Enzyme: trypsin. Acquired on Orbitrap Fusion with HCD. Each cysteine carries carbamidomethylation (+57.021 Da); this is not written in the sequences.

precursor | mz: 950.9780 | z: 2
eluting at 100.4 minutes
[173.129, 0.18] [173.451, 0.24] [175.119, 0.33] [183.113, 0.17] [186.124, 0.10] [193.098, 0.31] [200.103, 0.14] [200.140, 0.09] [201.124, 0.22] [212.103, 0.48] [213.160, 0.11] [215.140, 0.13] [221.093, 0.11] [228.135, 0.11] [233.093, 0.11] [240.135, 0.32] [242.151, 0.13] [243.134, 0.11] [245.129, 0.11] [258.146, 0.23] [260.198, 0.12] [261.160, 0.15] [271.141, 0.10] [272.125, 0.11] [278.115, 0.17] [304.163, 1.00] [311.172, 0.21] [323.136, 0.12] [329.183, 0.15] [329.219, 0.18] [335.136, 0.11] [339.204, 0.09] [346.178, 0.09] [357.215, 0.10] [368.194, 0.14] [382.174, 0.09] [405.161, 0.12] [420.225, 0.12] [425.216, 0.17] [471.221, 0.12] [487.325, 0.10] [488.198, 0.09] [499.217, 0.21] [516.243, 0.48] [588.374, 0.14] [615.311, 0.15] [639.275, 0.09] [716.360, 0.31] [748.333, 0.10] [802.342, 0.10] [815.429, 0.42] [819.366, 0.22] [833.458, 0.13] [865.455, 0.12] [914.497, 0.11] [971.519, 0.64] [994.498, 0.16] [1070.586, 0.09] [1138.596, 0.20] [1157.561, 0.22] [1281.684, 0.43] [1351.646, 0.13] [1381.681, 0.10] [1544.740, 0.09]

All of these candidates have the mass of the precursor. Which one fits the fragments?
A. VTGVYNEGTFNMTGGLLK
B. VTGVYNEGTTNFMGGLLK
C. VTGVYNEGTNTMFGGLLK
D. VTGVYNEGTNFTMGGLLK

Result: A, VTGVYNEGTFNMTGGLLK. The b and y ions that match come to 10 for A, 8 for B, 8 for C and 8 for D.

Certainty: 0.99
Annotated peaks: a(2) (173.129), b(2)-H2O (183.113), b(2) (201.124), GGL internal (228.135), b(3)-H2O (240.135), b(3) (258.146), y(2) (260.198), TGGL internal (329.183), a(4) (329.219), b(4)-H2O (339.204), b(4) (357.215), y(5) (487.325), y(6) (588.374), y(8) (833.458), y(11) (1138.596), y(13) (1381.681), y(14) (1544.740)
Likely interfering peptide: AGAAEAANYPFCTIEPNVGVVTVPDER (3+), giving y(1) (175.119), b(3) (200.103), b(4) (271.141), y(2) (304.163), b(6) (471.221), y(4) (516.243), y(5) (615.311), y(6) (716.360), y(7) (815.429), b(9) (819.366), y(8) (914.497), y(9) (971.519), y(10) (1070.586), y(12) (1281.684)